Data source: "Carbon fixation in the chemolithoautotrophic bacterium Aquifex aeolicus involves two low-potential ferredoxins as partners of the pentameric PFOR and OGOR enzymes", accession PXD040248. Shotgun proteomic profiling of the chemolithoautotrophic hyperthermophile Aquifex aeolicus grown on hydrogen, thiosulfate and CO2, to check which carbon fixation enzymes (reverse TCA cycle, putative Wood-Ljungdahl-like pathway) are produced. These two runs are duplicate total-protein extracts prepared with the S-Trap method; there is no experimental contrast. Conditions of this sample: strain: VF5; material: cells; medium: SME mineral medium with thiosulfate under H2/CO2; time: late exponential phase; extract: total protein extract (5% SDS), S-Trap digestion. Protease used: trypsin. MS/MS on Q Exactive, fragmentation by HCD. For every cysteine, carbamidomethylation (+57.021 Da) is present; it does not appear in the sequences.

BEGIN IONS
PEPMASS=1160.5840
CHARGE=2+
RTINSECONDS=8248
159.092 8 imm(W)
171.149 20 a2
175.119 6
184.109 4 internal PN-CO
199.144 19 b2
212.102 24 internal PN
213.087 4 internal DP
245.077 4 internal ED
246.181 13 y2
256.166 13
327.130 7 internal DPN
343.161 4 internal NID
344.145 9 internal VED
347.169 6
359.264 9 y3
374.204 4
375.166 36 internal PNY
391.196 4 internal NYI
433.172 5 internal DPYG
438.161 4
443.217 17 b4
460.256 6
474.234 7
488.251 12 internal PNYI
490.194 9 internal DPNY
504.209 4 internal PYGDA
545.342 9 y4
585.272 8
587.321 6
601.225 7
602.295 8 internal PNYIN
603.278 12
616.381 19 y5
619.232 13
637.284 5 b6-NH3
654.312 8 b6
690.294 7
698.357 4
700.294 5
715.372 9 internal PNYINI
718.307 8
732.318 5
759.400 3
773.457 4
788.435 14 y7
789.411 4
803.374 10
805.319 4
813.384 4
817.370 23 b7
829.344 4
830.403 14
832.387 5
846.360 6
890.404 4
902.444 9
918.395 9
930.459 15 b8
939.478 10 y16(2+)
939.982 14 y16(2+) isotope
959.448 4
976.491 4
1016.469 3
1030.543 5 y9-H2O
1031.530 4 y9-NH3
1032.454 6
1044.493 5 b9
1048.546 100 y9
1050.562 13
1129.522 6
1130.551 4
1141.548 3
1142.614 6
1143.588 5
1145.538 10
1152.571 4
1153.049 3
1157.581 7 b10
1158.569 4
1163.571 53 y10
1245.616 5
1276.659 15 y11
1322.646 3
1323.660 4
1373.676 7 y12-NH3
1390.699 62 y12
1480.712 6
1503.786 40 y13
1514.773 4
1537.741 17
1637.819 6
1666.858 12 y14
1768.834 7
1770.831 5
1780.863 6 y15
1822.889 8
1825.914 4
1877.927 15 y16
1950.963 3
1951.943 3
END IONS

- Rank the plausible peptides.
  1) VVEDPNYINIDPYGDAWIVK - 99%

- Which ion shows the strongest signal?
  mz=1048.546; ion=y9; description=the last 9 residues (PYGDAWIVK), charge 1+

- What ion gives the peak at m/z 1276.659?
  The signal at m/z 1276.659 corresponds to y11, namely the last 11 residues (IDPYGDAWIVK), charge 1+.